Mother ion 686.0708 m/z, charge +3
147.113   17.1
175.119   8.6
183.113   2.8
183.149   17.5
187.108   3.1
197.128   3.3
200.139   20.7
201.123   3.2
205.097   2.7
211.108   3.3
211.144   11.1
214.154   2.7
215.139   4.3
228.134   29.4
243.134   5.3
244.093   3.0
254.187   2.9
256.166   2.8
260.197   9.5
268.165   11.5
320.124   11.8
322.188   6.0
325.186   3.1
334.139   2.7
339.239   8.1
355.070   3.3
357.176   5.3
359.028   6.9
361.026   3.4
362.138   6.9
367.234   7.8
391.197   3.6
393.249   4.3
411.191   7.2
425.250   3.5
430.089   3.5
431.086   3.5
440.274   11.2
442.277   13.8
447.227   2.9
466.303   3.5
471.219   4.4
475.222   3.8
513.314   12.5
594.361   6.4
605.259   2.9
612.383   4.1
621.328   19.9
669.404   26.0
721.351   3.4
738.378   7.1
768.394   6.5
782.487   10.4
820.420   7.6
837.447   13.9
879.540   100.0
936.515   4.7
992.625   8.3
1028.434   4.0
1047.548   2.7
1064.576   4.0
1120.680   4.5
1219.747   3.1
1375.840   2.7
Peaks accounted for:
* 175.119 = y1
* 442.277 = y4
* 513.314 = y5
* 612.383 = y6
* 669.404 = y7
* 782.487 = y8
* 879.540 = y9
* 440.274 = y9++
* 992.625 = y10
* 1120.680 = y11
* 1219.747 = y12
* 1375.840 = y14
* 228.134 = b2
* 357.176 = b3
* 471.219 = b4
* 738.378 = b7
* 837.447 = b8
* 936.515 = b9
* 1064.576 = b10
* 425.250 = y4-NH3
* 211.108 = b2-NH3
* 721.351 = b7-NH3
* 820.420 = b8-NH3
* 1047.548 = b10-NH3
* 200.139 = a2
* 183.149 = internal-PI-CO
* 211.144 = internal-PI
* 215.139 = internal-IE-CO
* 243.134 = internal-IE
* 244.093 = internal-EN
* 256.166 = internal-GVV
* 268.165 = internal-PIG
* 325.186 = internal-NPI
* 367.234 = internal-PIGV
* 466.303 = internal-PIGVV
* 594.361 = internal-PIGVVQ
Ranking:
- NIENPIGVVQIPLGVAGPLR 99%
PTMs: none
Monoisotopic mass: 2055.1841 Da
Mass error: +3.2 ppm
Intensity explained: 71%
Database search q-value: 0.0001
Source protein: 3-hydroxy-3-methylglutaryl-coenzyme A reductase (hmgA, O26662)
Position in protein: 59-78
Protein's organism: Methanothermobacter thermautotrophicus
Measured neutral mass: 2055.191 Da

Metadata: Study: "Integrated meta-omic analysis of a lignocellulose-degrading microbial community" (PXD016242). Sample details: organism: SEM1b microbial consortium (Ruminiclostridium thermocellum, Coprothermobacter proteolyticus, Methanothermobacter thermautotrophicus and others); material: cells from culture; medium: spruce cellulose medium; time: 23 h. Proteins were proteolysed with trypsin. Acquired on Q Exactive with HCD.